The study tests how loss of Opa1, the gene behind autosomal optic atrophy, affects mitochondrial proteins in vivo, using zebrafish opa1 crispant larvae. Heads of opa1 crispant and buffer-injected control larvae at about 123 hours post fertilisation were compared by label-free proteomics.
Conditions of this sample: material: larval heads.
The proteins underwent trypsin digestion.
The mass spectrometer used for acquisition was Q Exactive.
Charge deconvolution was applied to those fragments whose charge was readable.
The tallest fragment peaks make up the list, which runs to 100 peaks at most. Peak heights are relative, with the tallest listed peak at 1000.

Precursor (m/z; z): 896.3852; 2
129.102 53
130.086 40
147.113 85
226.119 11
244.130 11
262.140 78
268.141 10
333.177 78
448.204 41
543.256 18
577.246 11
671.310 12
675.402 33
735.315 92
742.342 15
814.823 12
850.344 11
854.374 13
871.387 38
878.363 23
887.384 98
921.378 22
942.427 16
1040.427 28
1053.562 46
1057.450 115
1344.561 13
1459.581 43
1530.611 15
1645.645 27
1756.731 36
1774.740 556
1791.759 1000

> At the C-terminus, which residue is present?
Lysine [K].

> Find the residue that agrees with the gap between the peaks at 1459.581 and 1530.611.
The step is 71.030; alanine (A) has residue mass 71.037 and matches it.

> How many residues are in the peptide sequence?
16 amino acid residues.

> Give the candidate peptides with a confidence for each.
QREEQAEADGTEDADK (confidence 99%)

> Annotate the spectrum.
147.113 y1 | 262.140 y2 | 333.177 y3 | 448.204 y4 | 577.246 y5 | 735.315 y7 | 850.344 y8 | 921.378 y9 | 543.256 b4 | 671.310 b5 | 742.342 b6 | 871.387 b7 | 942.427 b8 | 1057.450 b9 | 1344.561 b12 | 1459.581 b13 | 1530.611 b14 | 1645.645 b15 | 129.102 y1-H2O | 130.086 y1-NH3 | 244.130 y2-H2O | 268.141 b2-NH3 | 854.374 b7-NH3 | 1040.427 b9-NH3 | 814.823 b15-NH3²⁺ | 887.384 prec-H2O²⁺ | 1791.759 prec